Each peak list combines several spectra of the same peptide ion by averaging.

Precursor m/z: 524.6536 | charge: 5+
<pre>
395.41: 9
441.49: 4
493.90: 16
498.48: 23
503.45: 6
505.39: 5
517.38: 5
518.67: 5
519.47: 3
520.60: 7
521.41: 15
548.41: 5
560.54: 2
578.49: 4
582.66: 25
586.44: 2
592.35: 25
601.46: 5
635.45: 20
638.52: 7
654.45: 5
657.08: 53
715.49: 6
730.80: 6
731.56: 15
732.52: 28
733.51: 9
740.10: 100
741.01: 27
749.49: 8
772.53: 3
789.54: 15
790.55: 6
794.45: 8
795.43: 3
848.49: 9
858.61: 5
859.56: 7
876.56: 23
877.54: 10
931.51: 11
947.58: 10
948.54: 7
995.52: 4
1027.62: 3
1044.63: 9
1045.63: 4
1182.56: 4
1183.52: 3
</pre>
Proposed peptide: [Acetyl]-SWFGHHHHNQPAPPASGPNQVFK - almost certain
Modifications: acetylation on the N-terminus
Molecular formula: C120H163N37O31
Theoretical neutral mass: 2618.2316 Da
Backbone bonds with an ion: 11 of 22
Order not fixed by the main ion series: S1-H6, H8-N9, Q10-A12, Q20-K23
Marked peaks: 521.41 [y4] | 635.45 [y5 +N] | 732.52 [y6 +P] | 789.54 [y7 +G] | 395.41 [y7²⁺] | 876.56 [y8 +S] | 947.58 [y9 +A] | 1044.63 [y10 +P] | 794.45 [b6] | 931.51 [b7 +H] | 1182.56 [b9 +HN] | 740.10 [b12²⁺ +QPA] | 493.90 [b12³⁺] | 503.45 [y4-H2O] | 715.49 [y6-NH3] | 772.53 [y7-NH3] | 858.61 [y8-H2O] | 859.56 [y8-NH3] | 1027.62 [y10-NH3] | 733.51 [y6 13C] | 790.55 [y7 13C] | 795.43 [b6 13C] | 877.54 [y8 13C] | 948.54 [y9 13C] | 1045.63 [y10 13C] | 1183.52 [b9 13C]

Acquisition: The sample was taken from Zea mays. Tandem mass spectra were obtained by HCD. Fragments were measured at unit resolution, so match them within 0.5 m/z.